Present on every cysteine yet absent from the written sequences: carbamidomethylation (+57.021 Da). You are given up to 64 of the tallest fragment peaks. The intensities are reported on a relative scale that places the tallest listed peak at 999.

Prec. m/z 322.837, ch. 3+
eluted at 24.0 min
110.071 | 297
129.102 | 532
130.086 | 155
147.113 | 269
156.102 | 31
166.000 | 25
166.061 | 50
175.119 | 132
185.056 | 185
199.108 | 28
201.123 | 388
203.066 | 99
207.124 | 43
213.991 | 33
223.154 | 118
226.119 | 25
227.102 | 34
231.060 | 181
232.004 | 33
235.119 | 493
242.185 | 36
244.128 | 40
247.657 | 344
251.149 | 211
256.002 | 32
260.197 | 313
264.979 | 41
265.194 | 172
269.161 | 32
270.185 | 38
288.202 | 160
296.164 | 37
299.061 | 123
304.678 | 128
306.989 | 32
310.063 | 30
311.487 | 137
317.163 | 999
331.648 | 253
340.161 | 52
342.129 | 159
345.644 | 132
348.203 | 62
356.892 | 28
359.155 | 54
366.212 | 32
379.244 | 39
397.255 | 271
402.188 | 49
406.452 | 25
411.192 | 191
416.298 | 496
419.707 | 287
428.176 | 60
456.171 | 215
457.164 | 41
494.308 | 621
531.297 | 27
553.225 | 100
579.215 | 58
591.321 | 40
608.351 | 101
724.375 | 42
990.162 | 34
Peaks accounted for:
immonium H: 110.071
y1-H2O+: 129.102
y1-NH3+: 130.086
y1+: 147.113
int(DD-CO): 203.066
int(PH-CO): 207.124
int(HL-CO): 223.154
b2-H2O+: 226.119
b2-NH3+: 227.102
int(DD): 231.060
int(PH): 235.119
y2-H2O+: 242.185
b2+: 244.128
y4++: 247.657
int(HL): 251.149
y2+: 260.197
y5-NH3++: 296.164
y5++: 304.678
precursor-NH3+++: 317.163
b3-NH3+: 342.129
b6-NH3++: 345.644
int(PHL): 348.203
b3+: 359.155
y3-H2O+: 379.244
y3+: 397.255
b7-NH3++: 402.188
y7-NH3++: 411.192
y7++: 419.707
b4-NH3+: 456.171
y4+: 494.308
b5-NH3+: 553.225
y5-NH3+: 591.321
y5+: 608.351
Candidates:
1. KDDNPHLK (99%)
Molecular formula: C41H67N13O14; Calculated mass: 965.4930 Da; Explained intensity: 70%; Protein: GrpE protein homolog 1, mitochondrial (GRPEL1, Q9HAV7); Residues: 131-138; Measured neutral mass: 965.489 Da; Order taken from the database: none

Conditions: This one is from Homo sapiens. Dissociation method: HCD.